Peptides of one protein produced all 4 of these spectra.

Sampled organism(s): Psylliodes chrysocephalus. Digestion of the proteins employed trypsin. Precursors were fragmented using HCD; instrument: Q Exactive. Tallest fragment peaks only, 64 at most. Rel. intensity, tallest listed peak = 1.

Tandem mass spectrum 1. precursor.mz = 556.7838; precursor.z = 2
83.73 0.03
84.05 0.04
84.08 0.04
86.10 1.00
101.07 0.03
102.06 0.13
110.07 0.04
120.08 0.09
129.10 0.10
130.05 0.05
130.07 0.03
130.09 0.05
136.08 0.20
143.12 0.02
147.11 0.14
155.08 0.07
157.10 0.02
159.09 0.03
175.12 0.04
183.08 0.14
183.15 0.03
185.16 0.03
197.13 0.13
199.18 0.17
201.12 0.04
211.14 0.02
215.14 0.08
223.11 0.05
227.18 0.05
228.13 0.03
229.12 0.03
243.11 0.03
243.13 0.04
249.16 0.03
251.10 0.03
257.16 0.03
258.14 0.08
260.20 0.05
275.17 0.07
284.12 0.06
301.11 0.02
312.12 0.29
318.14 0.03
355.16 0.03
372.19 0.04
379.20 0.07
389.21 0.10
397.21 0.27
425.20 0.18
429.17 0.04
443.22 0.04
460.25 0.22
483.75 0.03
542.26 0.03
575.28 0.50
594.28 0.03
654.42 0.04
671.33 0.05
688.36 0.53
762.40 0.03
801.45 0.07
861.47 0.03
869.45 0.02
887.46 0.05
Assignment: (pyro)-QAEILDANQK (confidence 0.99)
Marked peaks:
83.73 0.03 "none"
84.05 0.04 "a1"
84.08 0.04 "imm(K-NH3)"
86.10 1.00 "imm(L/I)"
101.07 0.03 "imm(Q)"
102.06 0.13 "imm(E)"
110.07 0.04 "none"
120.08 0.09 "none"
129.10 0.10 "y1-H2O"
130.05 0.05 "none"
130.07 0.03 "none"
130.09 0.05 "y1-NH3"
136.08 0.20 "none"
143.12 0.02 "none"
147.11 0.14 "y1"
155.08 0.07 "a2"
157.10 0.02 "none"
159.09 0.03 "none"
175.12 0.04 "none"
183.08 0.14 "b2"
183.15 0.03 "none"
185.16 0.03 "none"
197.13 0.13 "none"
199.18 0.17 "int. IL-CO"
201.12 0.04 "int. LD-CO"
211.14 0.02 "none"
215.14 0.08 "int. EI-CO"
223.11 0.05 "none"
227.18 0.05 "int. IL"
228.13 0.03 "none"
229.12 0.03 "int. LD"
243.11 0.03 "int. NQ"
243.13 0.04 "int. EI"
249.16 0.03 "none"
251.10 0.03 "none"
257.16 0.03 "y2-H2O"
258.14 0.08 "y2-NH3"
260.20 0.05 "none"
275.17 0.07 "y2"
284.12 0.06 "a3"
301.11 0.02 "int. DAN"
312.12 0.29 "b3"
318.14 0.03 "none"
355.16 0.03 "none"
372.19 0.04 "y3-NH3"
379.20 0.07 "none"
389.21 0.10 "y3"
397.21 0.27 "a4"
425.20 0.18 "b4"
429.17 0.04 "int. DANQ"
443.22 0.04 "y4-NH3"
460.25 0.22 "y4"
483.75 0.03 "none"
542.26 0.03 "none"
575.28 0.50 "y5"
594.28 0.03 "none"
654.42 0.04 "none"
671.33 0.05 "y6-NH3"
688.36 0.53 "y6"
762.40 0.03 "none"
801.45 0.07 "y7"
861.47 0.03 "none"
869.45 0.02 "none"
887.46 0.05 "none"

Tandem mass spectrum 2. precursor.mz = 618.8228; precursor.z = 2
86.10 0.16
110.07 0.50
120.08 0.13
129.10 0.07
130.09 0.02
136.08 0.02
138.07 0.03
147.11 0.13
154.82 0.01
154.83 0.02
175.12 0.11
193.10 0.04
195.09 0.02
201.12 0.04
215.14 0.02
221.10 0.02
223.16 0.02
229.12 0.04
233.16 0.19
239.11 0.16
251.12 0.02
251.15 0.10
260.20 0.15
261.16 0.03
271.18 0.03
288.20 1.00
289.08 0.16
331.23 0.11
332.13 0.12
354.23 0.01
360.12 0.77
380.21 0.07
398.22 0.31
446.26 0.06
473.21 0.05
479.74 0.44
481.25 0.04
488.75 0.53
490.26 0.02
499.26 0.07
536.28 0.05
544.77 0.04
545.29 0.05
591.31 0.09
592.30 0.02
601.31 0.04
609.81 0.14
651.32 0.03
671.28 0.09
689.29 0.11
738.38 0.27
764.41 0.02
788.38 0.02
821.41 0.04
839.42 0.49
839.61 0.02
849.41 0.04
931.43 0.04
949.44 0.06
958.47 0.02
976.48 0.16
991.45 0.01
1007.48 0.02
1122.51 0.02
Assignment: FLHTFTSDLR (confidence 0.99)
Marked peaks:
86.10 0.16 "imm(L/I)"
110.07 0.50 "imm(H)"
120.08 0.13 "imm(F)"
129.10 0.07 "none"
130.09 0.02 "none"
136.08 0.02 "none"
138.07 0.03 "none"
147.11 0.13 "none"
154.82 0.01 "none"
154.83 0.02 "none"
175.12 0.11 "y1"
193.10 0.04 "none"
195.09 0.02 "none"
201.12 0.04 "int. DL-CO"
215.14 0.02 "none"
221.10 0.02 "int. HT-H2O"
223.16 0.02 "int. LH-CO"
229.12 0.04 "int. DL"
233.16 0.19 "a2"
239.11 0.16 "int. HT"
251.12 0.02 "none"
251.15 0.10 "int. LH"
260.20 0.15 "none"
261.16 0.03 "b2"
271.18 0.03 "y2-NH3"
288.20 1.00 "y2"
289.08 0.16 "none"
331.23 0.11 "none"
332.13 0.12 "none"
354.23 0.01 "none"
360.12 0.77 "none"
380.21 0.07 "b3-H2O"
398.22 0.31 "b3"
446.26 0.06 "none"
473.21 0.05 "none"
479.74 0.44 "y8-H2O++"
481.25 0.04 "b4-H2O"
488.75 0.53 "y8++"
490.26 0.02 "y4"
499.26 0.07 "b4"
536.28 0.05 "y9-H2O++"
544.77 0.04 "none"
545.29 0.05 "y9++"
591.31 0.09 "y5"
592.30 0.02 "none"
601.31 0.04 "none"
609.81 0.14 "precursor-H2O++"
651.32 0.03 "none"
671.28 0.09 "none"
689.29 0.11 "none"
738.38 0.27 "y6"
764.41 0.02 "none"
788.38 0.02 "none"
821.41 0.04 "y7-H2O"
839.42 0.49 "y7"
839.61 0.02 "none"
849.41 0.04 "none"
931.43 0.04 "b8-H2O"
949.44 0.06 "b8"
958.47 0.02 "y8-H2O"
976.48 0.16 "y8"
991.45 0.01 "none"
1007.48 0.02 "none"
1122.51 0.02 "none"

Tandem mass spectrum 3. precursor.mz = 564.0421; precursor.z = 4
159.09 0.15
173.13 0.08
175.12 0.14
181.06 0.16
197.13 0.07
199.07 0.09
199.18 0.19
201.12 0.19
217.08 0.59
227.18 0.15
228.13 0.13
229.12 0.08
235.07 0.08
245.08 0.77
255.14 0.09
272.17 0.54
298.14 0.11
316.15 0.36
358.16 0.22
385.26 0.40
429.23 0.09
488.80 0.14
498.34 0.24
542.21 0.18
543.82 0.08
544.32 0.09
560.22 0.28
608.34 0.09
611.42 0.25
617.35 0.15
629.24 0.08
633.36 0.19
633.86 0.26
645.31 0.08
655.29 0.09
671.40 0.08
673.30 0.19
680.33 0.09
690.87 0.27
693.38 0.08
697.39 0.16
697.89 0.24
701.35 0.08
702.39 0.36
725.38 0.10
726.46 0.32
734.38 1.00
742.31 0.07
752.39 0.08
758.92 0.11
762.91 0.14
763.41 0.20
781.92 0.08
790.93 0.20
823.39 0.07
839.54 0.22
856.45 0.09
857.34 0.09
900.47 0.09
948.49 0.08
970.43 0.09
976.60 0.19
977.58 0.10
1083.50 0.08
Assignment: DEISDLLSM(ox)EQHIDLIIPR (confidence 0.99)
Marked peaks:
159.09 0.15 "none"
173.13 0.08 "int. IS-CO"
175.12 0.14 "y1"
181.06 0.16 "none"
197.13 0.07 "none"
199.07 0.09 "none"
199.18 0.19 "int. LL-CO"
201.12 0.19 "int. IS"
217.08 0.59 "a2"
227.18 0.15 "int. LL"
228.13 0.13 "none"
229.12 0.08 "int. DL"
235.07 0.08 "int. SM(ox)"
245.08 0.77 "b2"
255.14 0.09 "y2-NH3"
272.17 0.54 "y2"
298.14 0.11 "int. ISD-H2O"
316.15 0.36 "int. ISD"
358.16 0.22 "b3"
385.26 0.40 "y3"
429.23 0.09 "int. ISDL"
488.80 0.14 "y8++"
498.34 0.24 "y4"
542.21 0.18 "b5-H2O"
543.82 0.08 "y9-H2O++"
544.32 0.09 "y9-NH3++"
560.22 0.28 "b5"
608.34 0.09 "y10-H2O++"
611.42 0.25 "y5"
617.35 0.15 "y10++"
629.24 0.08 "none"
633.36 0.19 "none"
633.86 0.26 "none"
645.31 0.08 "a6"
655.29 0.09 "b6-H2O"
671.40 0.08 "none"
673.30 0.19 "b6"
680.33 0.09 "none"
690.87 0.27 "y11++"
693.38 0.08 "none"
697.39 0.16 "none"
697.89 0.24 "none"
701.35 0.08 "none"
702.39 0.36 "y12-CH4SO++"
725.38 0.10 "y12-H2O++"
726.46 0.32 "y6"
734.38 1.00 "y12++"
742.31 0.07 "none"
752.39 0.08 "none"
758.92 0.11 "y13-CH4SO++"
762.91 0.14 "none"
763.41 0.20 "none"
781.92 0.08 "y13-H2O++"
790.93 0.20 "y13++"
823.39 0.07 "none"
839.54 0.22 "y7"
856.45 0.09 "none"
857.34 0.09 "none"
900.47 0.09 "none"
948.49 0.08 "none"
970.43 0.09 "none"
976.60 0.19 "y8"
977.58 0.10 "none"
1083.50 0.08 "none"

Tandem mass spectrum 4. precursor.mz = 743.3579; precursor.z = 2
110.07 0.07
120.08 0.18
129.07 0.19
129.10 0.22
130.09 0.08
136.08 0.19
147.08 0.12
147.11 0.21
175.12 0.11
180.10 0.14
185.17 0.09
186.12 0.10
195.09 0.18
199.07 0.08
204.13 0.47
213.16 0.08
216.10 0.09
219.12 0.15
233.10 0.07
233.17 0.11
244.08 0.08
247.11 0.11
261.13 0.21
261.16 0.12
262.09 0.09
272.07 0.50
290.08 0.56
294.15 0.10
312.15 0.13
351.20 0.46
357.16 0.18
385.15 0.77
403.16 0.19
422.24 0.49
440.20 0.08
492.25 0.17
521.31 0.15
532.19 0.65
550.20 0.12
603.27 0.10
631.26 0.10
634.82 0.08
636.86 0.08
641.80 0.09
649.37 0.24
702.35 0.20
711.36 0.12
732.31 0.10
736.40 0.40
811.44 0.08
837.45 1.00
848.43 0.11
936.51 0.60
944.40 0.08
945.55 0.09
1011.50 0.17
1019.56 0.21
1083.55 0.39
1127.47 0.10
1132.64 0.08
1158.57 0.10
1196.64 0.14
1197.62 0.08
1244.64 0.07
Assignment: EC(cam)IM(ox)VTSGAVAFGK (confidence 0.99)
Marked peaks:
110.07 0.07 "none"
120.08 0.18 "imm(F)"
129.07 0.19 "int. GA"
129.10 0.22 "y1-H2O"
130.09 0.08 "y1-NH3"
136.08 0.19 "none"
147.08 0.12 "none"
147.11 0.21 "y1"
175.12 0.11 "none"
180.10 0.14 "none"
185.17 0.09 "none"
186.12 0.10 "y2-H2O"
195.09 0.18 "none"
199.07 0.08 "none"
204.13 0.47 "y2"
213.16 0.08 "none"
216.10 0.09 "int. SGA"
219.12 0.15 "int. M(ox)V-CO"
233.10 0.07 "none"
233.17 0.11 "none"
244.08 0.08 "none"
247.11 0.11 "int. M(ox)V"
261.13 0.21 "int. IM(ox)"
261.16 0.12 "none"
262.09 0.09 "a2"
272.07 0.50 "b2-H2O"
290.08 0.56 "b2"
294.15 0.10 "none"
312.15 0.13 "none"
351.20 0.46 "y3"
357.16 0.18 "none"
385.15 0.77 "b3-H2O"
403.16 0.19 "b3"
422.24 0.49 "y4"
440.20 0.08 "none"
492.25 0.17 "none"
521.31 0.15 "y5"
532.19 0.65 "b4-H2O"
550.20 0.12 "b4"
603.27 0.10 "none"
631.26 0.10 "b5-H2O"
634.82 0.08 "none"
636.86 0.08 "none"
641.80 0.09 "none"
649.37 0.24 "y7"
702.35 0.20 "none"
711.36 0.12 "precursor-CH4SO++"
732.31 0.10 "b6-H2O"
736.40 0.40 "y8"
811.44 0.08 "none"
837.45 1.00 "y9"
848.43 0.11 "none"
936.51 0.60 "y10"
944.40 0.08 "none"
945.55 0.09 "none"
1011.50 0.17 "none"
1019.56 0.21 "none"
1083.55 0.39 "y11"
1127.47 0.10 "none"
1132.64 0.08 "y12-CH4SO"
1158.57 0.10 "none"
1196.64 0.14 "y12"
1197.62 0.08 "none"
1244.64 0.07 "none"

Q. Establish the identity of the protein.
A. Uncharacterized protein (PSYICH_LOCUS665, A0A9P0CKB1).

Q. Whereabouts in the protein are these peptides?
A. ECIMVTSGAVAFGK (104-117), FLHTFTSDLR (278-287), QAEILDANQK (392-401), DEISDLLSMEQHIDLIIPR (533-551).

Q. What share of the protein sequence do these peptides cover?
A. They account for 53 of the protein's 661 residues (8%).